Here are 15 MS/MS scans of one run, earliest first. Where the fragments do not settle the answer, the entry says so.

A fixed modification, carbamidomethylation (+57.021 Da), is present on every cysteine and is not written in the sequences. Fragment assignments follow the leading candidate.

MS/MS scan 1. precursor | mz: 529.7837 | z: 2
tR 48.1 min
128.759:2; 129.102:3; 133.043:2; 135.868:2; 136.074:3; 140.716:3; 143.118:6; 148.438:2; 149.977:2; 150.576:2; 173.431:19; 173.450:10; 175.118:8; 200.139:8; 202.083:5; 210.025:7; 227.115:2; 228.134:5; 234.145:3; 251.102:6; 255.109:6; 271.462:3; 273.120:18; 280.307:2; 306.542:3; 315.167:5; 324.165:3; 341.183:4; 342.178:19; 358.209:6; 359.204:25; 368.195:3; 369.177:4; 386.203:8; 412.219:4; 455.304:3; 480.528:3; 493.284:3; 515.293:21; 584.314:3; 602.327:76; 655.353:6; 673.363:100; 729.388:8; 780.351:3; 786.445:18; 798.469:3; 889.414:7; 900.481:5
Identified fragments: [(673.363, "y7"), (602.327, "y6"), (386.203, "b3"), (175.118, "y1"), (358.209, "a3"), (655.353, "y7-H2O"), (369.177, "b3-NH3"), (341.183, "int. AAPT"), (584.314, "y6-H2O"), (368.195, "b3-H2O")]
Peptide candidates:
#1 KQEAAPTGTR [0.80]
#2 other [0.20]

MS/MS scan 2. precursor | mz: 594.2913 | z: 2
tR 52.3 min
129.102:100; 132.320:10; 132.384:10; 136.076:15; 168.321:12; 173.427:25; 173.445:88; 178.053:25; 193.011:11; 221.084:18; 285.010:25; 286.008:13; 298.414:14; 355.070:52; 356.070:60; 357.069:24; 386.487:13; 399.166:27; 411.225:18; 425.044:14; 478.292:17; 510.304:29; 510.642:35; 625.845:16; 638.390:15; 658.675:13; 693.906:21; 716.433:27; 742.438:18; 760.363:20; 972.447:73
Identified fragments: [(129.102, "y1-H2O"), (972.447, "y7"), (760.363, "y5"), (411.225, "y3"), (136.076, "imm Y")]
Peptide candidates:
#1 SKPDWYYTK [0.90]
Protein: Glutathione S-transferase omega-2 (Gsto2, Q8K2Q2)

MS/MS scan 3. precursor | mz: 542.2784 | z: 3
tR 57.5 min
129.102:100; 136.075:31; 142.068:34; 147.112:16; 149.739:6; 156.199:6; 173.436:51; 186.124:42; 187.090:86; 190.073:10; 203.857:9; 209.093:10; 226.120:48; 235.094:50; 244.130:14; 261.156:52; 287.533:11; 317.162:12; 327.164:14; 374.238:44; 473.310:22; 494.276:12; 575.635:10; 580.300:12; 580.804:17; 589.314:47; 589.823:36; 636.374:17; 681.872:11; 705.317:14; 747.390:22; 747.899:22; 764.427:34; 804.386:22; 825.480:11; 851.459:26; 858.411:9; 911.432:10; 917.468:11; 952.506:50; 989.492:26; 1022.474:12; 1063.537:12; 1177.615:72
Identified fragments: [(129.102, "y1-H2O"), (1177.615, "y11"), (261.156, "y2"), (952.506, "y9"), (235.094, "a2"), (226.120, "int. PQ"), (589.314, "y11++"), (374.238, "y3"), (186.124, "int. GK"), (764.427, "y7"), (136.075, "imm Y"), (851.459, "y8"), (747.899, "y14++ M+1"), (473.310, "y4"), (747.390, "y14++"), (580.804, "y11-NH3++"), (636.374, "y5"), (147.112, "y1"), (327.164, "int. PQT"), (244.130, "y2-NH3"), (1063.537, "y10-NH3"), (317.162, "int. MGK"), (681.872, "y13++")]
Peptide candidates:
#1 MMGKPQTSGAYVLNK [0.99]
Protein: RNA-binding protein 27 (Rbm27, Q5SFM8)

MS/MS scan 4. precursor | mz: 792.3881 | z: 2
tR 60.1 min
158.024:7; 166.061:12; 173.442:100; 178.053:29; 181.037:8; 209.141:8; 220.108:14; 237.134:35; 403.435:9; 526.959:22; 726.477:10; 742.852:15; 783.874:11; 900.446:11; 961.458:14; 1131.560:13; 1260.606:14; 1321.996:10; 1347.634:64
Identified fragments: [(1347.634, "y12"), (237.134, "b2"), (742.852, "y13++"), (1260.606, "y11"), (961.458, "y8"), (1131.560, "y10"), (783.874, "parent-NH3++"), (209.141, "a2")]
Peptide candidates:
#1 VHSEGLNEEDVISR [0.90]
Protein: Afadin- and alpha-actinin-binding protein (Ssx2ip, Q8VC66)

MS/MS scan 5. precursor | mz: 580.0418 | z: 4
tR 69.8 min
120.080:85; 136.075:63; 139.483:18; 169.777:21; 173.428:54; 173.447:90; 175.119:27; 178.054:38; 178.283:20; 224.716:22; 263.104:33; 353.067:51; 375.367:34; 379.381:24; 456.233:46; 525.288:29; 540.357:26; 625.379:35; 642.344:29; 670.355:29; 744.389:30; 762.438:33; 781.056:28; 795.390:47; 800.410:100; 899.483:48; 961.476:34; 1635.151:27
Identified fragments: [(800.410, "y8"), (136.075, "imm Y"), (899.483, "y9"), (456.233, "y4"), (961.476, "b9"), (642.344, "y6"), (670.355, "y14-NH3++"), (175.119, "y1")]
Peptide candidates:
#1 SPLDKDAYAPSSSVVGTSVGSHR [0.90]
Protein: RNA-binding protein 15 (Rbm15, Q0VBL3)

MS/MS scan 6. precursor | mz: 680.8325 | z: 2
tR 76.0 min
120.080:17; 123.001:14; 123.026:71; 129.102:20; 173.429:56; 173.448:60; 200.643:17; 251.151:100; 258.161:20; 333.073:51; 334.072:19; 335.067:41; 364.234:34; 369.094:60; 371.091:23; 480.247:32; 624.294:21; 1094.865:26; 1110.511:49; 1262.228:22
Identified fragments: [(251.151, "b2"), (1110.511, "y9"), (364.234, "b3"), (480.247, "y4"), (624.294, "y10++"), (129.102, "y1-H2O"), (120.080, "imm F")]
Peptide candidates:
#1 LHLEQEMGFEK [0.90]
Protein: Serine/threonine-protein kinase Nek1 (Nek1, P51954)

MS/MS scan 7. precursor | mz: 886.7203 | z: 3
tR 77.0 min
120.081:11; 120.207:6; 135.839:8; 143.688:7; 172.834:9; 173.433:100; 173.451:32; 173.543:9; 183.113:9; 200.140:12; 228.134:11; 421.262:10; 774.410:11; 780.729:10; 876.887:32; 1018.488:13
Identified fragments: [(876.887, "y15++"), (1018.488, "y8"), (200.140, "a2"), (228.134, "b2"), (774.410, "y6"), (120.081, "imm F")]
Peptide candidates:
#1 QVFESDEAPDGSSYQDEQDDLKR [0.60]
#2 other [0.40]

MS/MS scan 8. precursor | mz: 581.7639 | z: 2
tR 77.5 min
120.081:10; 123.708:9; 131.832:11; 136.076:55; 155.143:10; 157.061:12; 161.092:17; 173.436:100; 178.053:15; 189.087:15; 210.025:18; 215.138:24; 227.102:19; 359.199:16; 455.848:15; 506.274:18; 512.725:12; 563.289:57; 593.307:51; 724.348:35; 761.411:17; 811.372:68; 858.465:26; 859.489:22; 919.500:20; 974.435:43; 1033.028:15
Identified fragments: [(811.372, "y7"), (136.076, "imm Y"), (593.307, "y5"), (974.435, "y8"), (724.348, "y6"), (506.274, "y4"), (161.092, "a2"), (359.199, "y3"), (189.087, "b2"), (120.081, "imm F")]
Peptide candidates:
#1 TSYSMSFPSR [0.99]
Protein: ENTH domain containing 1 (Enthd1, E9Q1Z2)

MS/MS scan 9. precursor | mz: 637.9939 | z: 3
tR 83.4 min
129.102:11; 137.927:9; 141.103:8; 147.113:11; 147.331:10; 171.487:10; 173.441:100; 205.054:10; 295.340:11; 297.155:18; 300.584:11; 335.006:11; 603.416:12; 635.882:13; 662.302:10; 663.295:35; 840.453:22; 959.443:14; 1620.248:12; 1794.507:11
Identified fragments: [(663.295, "b6"), (840.453, "y7"), (297.155, "int. PAQ"), (959.443, "b9"), (129.102, "y1-H2O"), (147.113, "y1")]
Peptide candidates:
#1 KCGSMVPAQLQSTYTLK [0.90]
Protein: Tudor domain-containing protein 6 (Tdrd6, P61407)

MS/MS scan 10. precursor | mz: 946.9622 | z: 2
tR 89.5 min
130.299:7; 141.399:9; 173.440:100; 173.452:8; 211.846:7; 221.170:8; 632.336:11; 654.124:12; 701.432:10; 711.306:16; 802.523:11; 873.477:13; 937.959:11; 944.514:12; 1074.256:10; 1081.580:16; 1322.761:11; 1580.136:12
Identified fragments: [(1081.580, "y9"), (873.477, "y7"), (944.514, "y8"), (632.336, "y5"), (937.959, "parent-H2O++")]
Peptide candidates:
#1 [-17.0265]-QLQDNETHAQLTNLER [0.90]
Protein: Intraflagellar transport protein 74 homolog (Ift74, Q8BKE9)

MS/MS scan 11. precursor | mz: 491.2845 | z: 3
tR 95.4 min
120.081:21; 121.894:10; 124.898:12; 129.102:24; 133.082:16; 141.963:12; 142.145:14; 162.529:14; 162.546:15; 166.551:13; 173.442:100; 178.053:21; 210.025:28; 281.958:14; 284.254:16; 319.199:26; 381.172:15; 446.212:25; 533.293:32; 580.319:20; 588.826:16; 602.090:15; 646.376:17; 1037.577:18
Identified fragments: [(533.293, "y5"), (319.199, "y3"), (129.102, "y1-H2O"), (646.376, "y6")]
Peptide candidates:
#1 LKLDVQELDVATK [0.90]
Protein: Coiled-coil domain-containing protein 40 (Ccdc40, Q8BI79)

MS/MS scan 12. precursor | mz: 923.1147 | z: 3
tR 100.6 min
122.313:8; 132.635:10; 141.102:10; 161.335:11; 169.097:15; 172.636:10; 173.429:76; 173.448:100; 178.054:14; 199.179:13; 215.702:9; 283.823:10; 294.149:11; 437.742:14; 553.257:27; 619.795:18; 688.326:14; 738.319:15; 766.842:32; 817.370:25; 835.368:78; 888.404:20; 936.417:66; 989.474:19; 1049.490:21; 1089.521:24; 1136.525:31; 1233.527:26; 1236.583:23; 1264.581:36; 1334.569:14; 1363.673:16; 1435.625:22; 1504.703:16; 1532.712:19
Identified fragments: [(835.368, "y7"), (936.417, "y8"), (1264.581, "y11"), (1136.525, "y10"), (1089.521, "b11"), (1236.583, "b12"), (1049.490, "y9"), (888.404, "y16-NH3++"), (1363.673, "y12"), (738.319, "y6"), (688.326, "b7")]
Peptide candidates:
#1 KQGSASEVSTNFPAVQSLTPSSMEER [0.90]
Protein: Spindle and centriole-associated protein 1 (Spice1, Q8C804)

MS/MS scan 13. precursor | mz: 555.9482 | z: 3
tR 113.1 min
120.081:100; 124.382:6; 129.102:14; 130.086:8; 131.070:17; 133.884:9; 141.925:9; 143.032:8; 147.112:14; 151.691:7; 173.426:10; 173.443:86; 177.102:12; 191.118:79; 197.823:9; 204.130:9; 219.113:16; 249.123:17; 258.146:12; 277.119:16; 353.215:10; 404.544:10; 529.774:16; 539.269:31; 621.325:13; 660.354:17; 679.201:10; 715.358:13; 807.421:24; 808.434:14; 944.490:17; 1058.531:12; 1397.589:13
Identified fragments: [(120.081, "imm F"), (191.118, "a2"), (807.421, "y7"), (944.490, "y8"), (249.123, "int. FE-CO"), (277.119, "int. FE"), (219.113, "b2"), (529.774, "y9++"), (147.112, "y1"), (129.102, "y1-H2O"), (621.325, "y5"), (715.358, "y12-H2O++"), (1058.531, "y9"), (258.146, "y2-H2O"), (130.086, "y1-NH3")]
Peptide candidates:
#1 AFEFLNHSVTMLEK [0.90]
Protein: Coiled-coil domain-containing protein 159 (Ccdc159, Q8C963)

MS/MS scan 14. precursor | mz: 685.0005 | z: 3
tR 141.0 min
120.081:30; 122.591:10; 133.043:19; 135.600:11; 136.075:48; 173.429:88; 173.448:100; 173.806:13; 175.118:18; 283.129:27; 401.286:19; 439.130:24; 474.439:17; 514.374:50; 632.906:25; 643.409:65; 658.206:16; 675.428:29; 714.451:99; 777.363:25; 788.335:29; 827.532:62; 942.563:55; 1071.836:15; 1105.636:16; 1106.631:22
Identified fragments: [(714.451, "y6"), (643.409, "y5"), (827.532, "y7"), (942.563, "y8"), (514.374, "y4"), (136.075, "imm Y"), (788.335, "b7"), (439.130, "int. CYD"), (1106.631, "y9 M+1"), (133.043, "imm C(cam)"), (401.286, "y3"), (175.118, "y1"), (1105.636, "y9")]
Peptide candidates:
#1 SGQQNCLCYDLAELLLR [0.99]
Protein: Tetratricopeptide repeat protein 21B (Ttc21b, Q0HA38)

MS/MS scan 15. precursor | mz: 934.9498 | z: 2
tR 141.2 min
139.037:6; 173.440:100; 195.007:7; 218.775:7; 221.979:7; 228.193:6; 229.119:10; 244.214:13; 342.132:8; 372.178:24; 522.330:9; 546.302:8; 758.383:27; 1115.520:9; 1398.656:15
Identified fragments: [(758.383, "y7"), (372.178, "b3"), (1398.656, "y13"), (1115.520, "y10"), (342.132, "int. PED"), (546.302, "y5")]
Peptide candidates:
#1 [+42.0106]-TLDVGPEDELPDWAAAK [0.90]
Protein: Phosphorylase b kinase gamma catalytic chain, liver/testis isoform (Phkg2, Q9DB30)

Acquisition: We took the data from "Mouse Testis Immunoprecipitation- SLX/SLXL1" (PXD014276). Organism of origin: Mus musculus. The sample: material: testis lysate; treatment: SLX/SLXL1 antibody immunoprecipitation. Protease used: trypsin. Fragmentation = HCD.